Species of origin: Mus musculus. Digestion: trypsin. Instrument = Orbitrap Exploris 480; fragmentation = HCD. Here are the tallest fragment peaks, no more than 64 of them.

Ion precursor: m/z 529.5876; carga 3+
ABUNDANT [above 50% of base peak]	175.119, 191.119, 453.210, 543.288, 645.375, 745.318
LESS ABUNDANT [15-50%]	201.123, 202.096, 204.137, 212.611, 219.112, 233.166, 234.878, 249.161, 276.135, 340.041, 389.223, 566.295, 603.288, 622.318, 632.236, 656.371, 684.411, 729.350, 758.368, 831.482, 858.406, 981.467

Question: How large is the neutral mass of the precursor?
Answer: By the relation M = (m/z − 1.00728) × 3, M is 1585.741 Da.

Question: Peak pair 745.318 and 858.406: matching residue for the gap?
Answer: Here the gap is 113.088, a match for leucine or isoleucine (L/I) with its residue mass of 113.084.

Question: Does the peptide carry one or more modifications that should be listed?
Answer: None.

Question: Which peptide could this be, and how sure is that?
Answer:
1) DDTHYLLYIYDR, firm, 99%

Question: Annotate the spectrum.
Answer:
| m/z | ion |
|---|---|
| 453.210 | y3 |
| 175.119 | y1 |
| 745.318 | b6 |
| 729.350 | y5 |
| 566.295 | y4 |
| 632.236 | b5 |
| 858.406 | b7 |
Another precursor seems to contribute: M(+15.99)KPLVVFVLGGPGAGK, 3+, precursor 529.31. Ions: y2 204.137, y7 543.288, y8 656.371, b6 684.411, b7 831.482